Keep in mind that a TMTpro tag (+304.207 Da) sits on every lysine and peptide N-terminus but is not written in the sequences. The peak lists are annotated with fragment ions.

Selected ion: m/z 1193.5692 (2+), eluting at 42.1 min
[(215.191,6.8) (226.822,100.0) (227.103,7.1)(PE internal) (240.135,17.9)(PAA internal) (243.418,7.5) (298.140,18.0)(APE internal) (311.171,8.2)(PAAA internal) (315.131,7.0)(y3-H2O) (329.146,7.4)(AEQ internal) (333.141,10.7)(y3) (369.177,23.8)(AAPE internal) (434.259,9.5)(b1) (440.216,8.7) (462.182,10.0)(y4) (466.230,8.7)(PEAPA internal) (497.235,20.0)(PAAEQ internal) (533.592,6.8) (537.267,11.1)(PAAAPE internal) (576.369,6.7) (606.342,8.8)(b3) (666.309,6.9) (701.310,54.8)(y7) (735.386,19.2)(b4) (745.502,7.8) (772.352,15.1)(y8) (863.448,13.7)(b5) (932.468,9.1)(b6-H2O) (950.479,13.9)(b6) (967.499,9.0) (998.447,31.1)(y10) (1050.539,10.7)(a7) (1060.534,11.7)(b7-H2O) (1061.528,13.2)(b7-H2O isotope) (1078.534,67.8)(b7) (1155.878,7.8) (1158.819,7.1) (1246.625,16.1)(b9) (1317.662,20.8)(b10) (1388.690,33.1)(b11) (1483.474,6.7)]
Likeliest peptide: EATEQSQPAAAPEAPAAEQGE [99%]
Molecular formula: C93[13C]7H157N25[15N]2O40 | Precursor mass error: -0.8 ppm | Intensity explained: 73% | Bond coverage: 13 of 20 | Neutral mass: 2385.124 Da

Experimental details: Protease: trypsin. Tandem mass spectra were obtained on Orbitrap Fusion Lumos.